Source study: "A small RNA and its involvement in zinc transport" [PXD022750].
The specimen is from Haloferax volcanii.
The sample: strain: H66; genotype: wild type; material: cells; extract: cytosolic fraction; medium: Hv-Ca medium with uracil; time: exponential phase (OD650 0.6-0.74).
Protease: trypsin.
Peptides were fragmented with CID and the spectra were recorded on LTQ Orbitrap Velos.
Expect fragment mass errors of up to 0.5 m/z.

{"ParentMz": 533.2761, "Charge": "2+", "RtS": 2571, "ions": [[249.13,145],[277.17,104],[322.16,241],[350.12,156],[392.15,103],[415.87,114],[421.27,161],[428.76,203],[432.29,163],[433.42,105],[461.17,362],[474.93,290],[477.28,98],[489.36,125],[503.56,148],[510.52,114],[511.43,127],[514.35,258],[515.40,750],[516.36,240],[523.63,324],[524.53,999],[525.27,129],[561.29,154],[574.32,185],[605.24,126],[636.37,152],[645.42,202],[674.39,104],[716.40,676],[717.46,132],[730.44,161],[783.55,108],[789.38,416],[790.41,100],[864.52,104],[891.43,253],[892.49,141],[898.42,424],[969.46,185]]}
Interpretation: WYAALATNR
Confidence in the match: 0.99
Modifications: none
Molecular formula: C49H72N14O13
Theoretical neutral mass: 1064.5403 Da
Share of listed intensity explained: 40%
Cleavages seen: 5 of 8
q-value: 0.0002
Protein: ABC transporter permease (JK351_14505, A0A8T5CEL9)
Organism: Haloferax volcanii
Residues whose order the peaks leave open: W1-Y2, A6-N8
Matched peaks: 461.17 [y4]; 574.32 [y5]; 645.42 [y6]; 716.40 [y7]; 350.12 [b2]; 421.27 [b3]; 605.24 [b5]; 891.43 [b8]; 322.16 [a2]; 524.53 [parent-H2O²⁺]; 717.46 [y7 iso1]; 892.49 [b8 iso1]